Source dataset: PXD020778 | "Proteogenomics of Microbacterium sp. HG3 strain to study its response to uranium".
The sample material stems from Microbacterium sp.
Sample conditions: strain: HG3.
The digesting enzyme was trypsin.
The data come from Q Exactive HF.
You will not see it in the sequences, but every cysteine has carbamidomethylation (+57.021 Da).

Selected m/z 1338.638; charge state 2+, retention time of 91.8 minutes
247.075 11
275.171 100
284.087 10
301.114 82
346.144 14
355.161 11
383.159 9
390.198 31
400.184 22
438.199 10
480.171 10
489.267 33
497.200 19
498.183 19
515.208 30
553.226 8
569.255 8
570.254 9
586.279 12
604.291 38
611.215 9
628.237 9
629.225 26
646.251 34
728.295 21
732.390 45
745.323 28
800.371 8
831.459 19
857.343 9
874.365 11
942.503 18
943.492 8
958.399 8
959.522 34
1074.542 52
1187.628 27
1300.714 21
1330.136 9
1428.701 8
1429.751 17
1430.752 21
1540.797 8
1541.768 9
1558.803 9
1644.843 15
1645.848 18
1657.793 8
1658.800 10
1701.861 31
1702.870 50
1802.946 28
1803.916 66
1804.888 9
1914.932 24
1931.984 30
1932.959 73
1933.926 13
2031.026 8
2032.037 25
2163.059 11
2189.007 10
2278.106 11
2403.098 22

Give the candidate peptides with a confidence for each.
NGEVDMVETGSQELIDQVKDVDGAK, 0.99

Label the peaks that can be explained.
275.171 -> y3+ | 301.114 -> b3+ | 1074.542 -> y10+ | 1702.870 -> y16+ 13C | 732.390 -> y7+ | 604.291 -> y6+ | 646.251 -> b6+ | 959.522 -> y9+ | 489.267 -> y5+ | 390.198 -> y4+ | 1701.861 -> y16+ | 515.208 -> b5+ | 745.323 -> b7+ | 1187.628 -> y11+ | 629.225 -> b6-NH3+ | 1914.932 -> y18-NH3+ | 400.184 -> b4+ | 728.295 -> b7-NH3+ | 1300.714 -> y12+ | 1430.752 -> y13+ 13C | 831.459 -> y8+ | 497.200 -> b5-H2O+ | 498.183 -> b5-NH3+ | 1645.848 -> y15+ 13C | 1429.751 -> y13+ | 1644.843 -> y15+ | 346.144 -> int. VDM | 586.279 -> y6-H2O+ | 247.075 -> int. DM | 874.365 -> b8+ | 284.087 -> b3-NH3+ | 1330.136 -> p-NH3++ | 628.237 -> b6-H2O+ | 383.159 -> b4-NH3+ | 857.343 -> b8-NH3+ | 2031.026 -> y19+ | 1540.797 -> y14-NH3+

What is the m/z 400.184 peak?
That's b4+ at m/z 400.184, in other words the first 4 residues (NGEV), charge 1+.